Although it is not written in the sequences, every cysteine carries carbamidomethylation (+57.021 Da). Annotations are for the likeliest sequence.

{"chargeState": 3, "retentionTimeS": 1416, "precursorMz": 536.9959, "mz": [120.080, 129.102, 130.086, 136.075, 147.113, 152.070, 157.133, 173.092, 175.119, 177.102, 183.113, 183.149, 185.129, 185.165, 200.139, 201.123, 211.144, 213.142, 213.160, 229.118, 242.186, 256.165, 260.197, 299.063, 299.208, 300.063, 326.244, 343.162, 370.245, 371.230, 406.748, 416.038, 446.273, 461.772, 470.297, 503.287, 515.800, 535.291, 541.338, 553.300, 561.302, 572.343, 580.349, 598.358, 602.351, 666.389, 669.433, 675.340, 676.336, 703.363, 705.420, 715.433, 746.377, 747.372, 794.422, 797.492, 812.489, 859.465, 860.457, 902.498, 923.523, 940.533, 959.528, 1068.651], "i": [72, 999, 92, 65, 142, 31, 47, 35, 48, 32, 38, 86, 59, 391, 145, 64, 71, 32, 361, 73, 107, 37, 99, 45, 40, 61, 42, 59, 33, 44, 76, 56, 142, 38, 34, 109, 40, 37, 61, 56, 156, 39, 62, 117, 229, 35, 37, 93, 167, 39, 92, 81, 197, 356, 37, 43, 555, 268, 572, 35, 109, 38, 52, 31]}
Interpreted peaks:
mz,ion
129.102,y1-H2O
812.489,y7
602.351,y5
200.139,b2
147.113,y1
503.287,y4
923.523,y8-NH3
242.186,y2-H2O
260.197,y2
705.420,y12^2
130.086,y1-NH3
715.433,y6
406.748,y7^2
541.338,b5
343.162,VNE internal
553.300,PIVNE internal
371.230,y3-H2O
797.492,b7
299.208,b3
461.772,y8-H2O^2
183.113,b2-NH3
940.533,y8
669.433,b6
666.389,b12-H2O^2
470.297,KVEL internal
370.245,LKQ internal
1068.651,y9
Call: AKVELKQPIVNEIK
Est. probability: 99%
Competing matches: n/a
Mods: none
Calculated mass: 1607.9610 Da
Mass error: +3.0 ppm
Share of listed intensity explained: 45%
Order not fixed by the main ion series: A1-K2, E4-L5, N11-E12

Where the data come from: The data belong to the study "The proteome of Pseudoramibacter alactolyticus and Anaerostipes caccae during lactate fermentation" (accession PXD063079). Organisms in this study: Anaerostipes caccae and Pseudoramibacter alactolyticus. Recorded for this sample: material: cells; time: mid-exponential phase. Peptides were produced with trypsin as the protease. Tandem mass spectra were obtained on Q Exactive by means of HCD fragmentation.